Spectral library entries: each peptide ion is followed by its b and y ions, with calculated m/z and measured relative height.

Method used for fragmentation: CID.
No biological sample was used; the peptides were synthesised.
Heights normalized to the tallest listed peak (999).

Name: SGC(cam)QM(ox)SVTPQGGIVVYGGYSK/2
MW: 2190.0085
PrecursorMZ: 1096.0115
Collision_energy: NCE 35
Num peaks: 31
454.230 20 y4
511.251 110 y5
580.185 30 b5
662.848 10 y13^2
667.217 20 b6
674.314 280 y6
713.372 10 y14^2
766.286 80 b7
773.383 220 y7
806.422 20 y16^2
867.333 160 b8
872.451 160 y8
943.969 30 y18^2
964.386 10 b9
985.535 30 y9
1023.985 20 y19^2
1042.557 50 y10
1052.495 30 y20^2
1149.466 20 b11
1227.637 20 y12
1319.572 90 b13
1324.690 999 y13
1418.640 110 b14
1425.737 689 y14
1517.709 190 b15
1524.806 40 y15
1611.838 70 y16
1680.772 90 b16
1737.793 20 b17
1758.873 20 y17
1957.878 20 b19

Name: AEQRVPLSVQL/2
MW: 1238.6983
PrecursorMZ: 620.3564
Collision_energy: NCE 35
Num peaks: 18
260.160 160 y2
359.229 60 y3
441.246 30 b8^2
446.261 70 y4
485.247 60 b4
490.780 210 b9^2
520.317 50 y9^2
554.809 999 b10^2
559.345 20 y5
584.315 759 b5
584.838 170 y10^2
656.398 599 y6
681.368 20 b6
755.466 60 y7
794.452 210 b7
881.484 150 b8
911.567 20 y8
980.552 619 b9

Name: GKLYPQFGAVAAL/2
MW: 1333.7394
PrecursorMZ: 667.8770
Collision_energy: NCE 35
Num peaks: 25
203.139 30 y2
274.176 30 y3
299.208 20 b3
373.245 30 y4
417.729 10 b7^2
444.282 30 y5
446.240 20 b8^2
462.271 509 b4
501.303 50 y6
531.293 30 b10^2
559.324 20 b5
566.811 210 b11^2
602.330 999 b12^2
648.372 30 y7
687.382 50 b6
776.430 20 y8
834.451 100 b7
873.483 629 y9
891.472 20 b8
962.509 90 b9
1036.546 30 y10
1061.578 210 b10
1132.615 190 b11
1149.630 20 y11
1203.652 30 b12

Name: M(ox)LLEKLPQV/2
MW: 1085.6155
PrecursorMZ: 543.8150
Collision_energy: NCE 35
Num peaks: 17
246.145 20 y2
261.127 320 b2
343.198 599 y3
374.211 360 b3
413.755 10 y7^2
421.246 40 b7^2
456.282 70 y4
485.276 999 b8^2
503.253 160 b4
584.377 140 y5
631.348 90 b5
713.419 519 y6
744.432 729 b6
826.503 470 y7
841.485 60 b7
939.587 20 y8
969.544 50 b8

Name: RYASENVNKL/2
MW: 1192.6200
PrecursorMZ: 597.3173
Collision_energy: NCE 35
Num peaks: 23
260.197 150 y2
320.172 30 b2
358.701 30 y6^2
374.240 130 y3
391.209 80 b3
402.217 50 y7^2
410.701 60 b7^2
437.735 20 y8^2
467.723 70 b8^2
473.308 80 y4
478.241 60 b4
519.267 30 y9^2
531.770 250 b9^2
587.351 100 y5
607.283 210 b5
716.394 10 y6
721.326 280 b6
803.426 50 y7
820.395 999 b7
874.463 10 y8
934.438 869 b8
1037.526 30 y9
1062.533 40 b9

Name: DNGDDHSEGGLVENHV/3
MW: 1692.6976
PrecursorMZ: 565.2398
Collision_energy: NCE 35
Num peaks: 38
185.098 30 y3^2
230.077 80 b2
255.145 30 y2
287.099 20 b3
299.153 240 y5^2
327.609 20 b6^2
355.695 80 y6^2
369.188 100 y3
371.125 20 b7^2
384.206 50 y7^2
402.126 20 b4
412.717 80 y8^2
435.647 80 b8^2
464.157 40 b9^2
477.238 50 y9^2
492.668 230 b10^2
498.231 849 y4
517.153 60 b5
520.754 200 y10^2
549.210 569 b11^2
597.299 779 y5
598.744 490 b12^2
646.797 90 y12^2
654.211 80 b6
663.266 70 b13^2
704.310 80 y13^2
710.383 50 y6
720.287 20 b14^2
732.821 999 y14^2
741.243 30 b7
767.405 60 y7
788.817 130 b15^2
789.843 80 y15^2
824.426 80 y8
870.286 60 b8
927.307 30 b9
984.329 60 b10
1097.413 120 b11

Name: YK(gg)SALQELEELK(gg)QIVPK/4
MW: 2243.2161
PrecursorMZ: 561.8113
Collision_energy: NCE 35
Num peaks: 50
228.663 30 y4^2
244.166 210 y2
247.124 20 b3^2
276.176 10 y6^3
282.642 10 b4^2
292.692 30 y5^2
313.871 20 y7^3
339.184 170 b5^2
343.234 170 y3
356.885 20 y8^3
399.899 40 y9^3
403.214 380 b6^2
406.208 50 b2
413.761 190 y6^2
437.594 50 y10^3
456.318 170 y4
467.735 180 b7^2
470.303 150 y7^2
480.608 70 y11^3
493.241 40 b3
523.294 390 y12^3
524.277 310 b8^2
534.824 220 y8^2
554.290 20 b12^3
584.377 230 y5
588.798 70 b9^2
596.976 120 b13^3
599.346 290 y9^2
613.679 130 y15^3
634.670 40 b14^3
653.320 100 b10^2
655.888 460 y10^2
667.693 210 b15^3
677.362 360 b5
694.392 50 y16^3
700.044 80 b16^3
709.862 360 b11^2
720.409 999 y11^2
784.438 470 y12^2
805.420 100 b6
826.515 20 y6
830.931 150 b12^2
840.980 20 y13^2
876.499 10 y14^2
894.960 90 b13^2
934.463 50 b7
939.599 10 y7
951.502 30 b14^2
1068.641 10 y8
1197.684 20 y9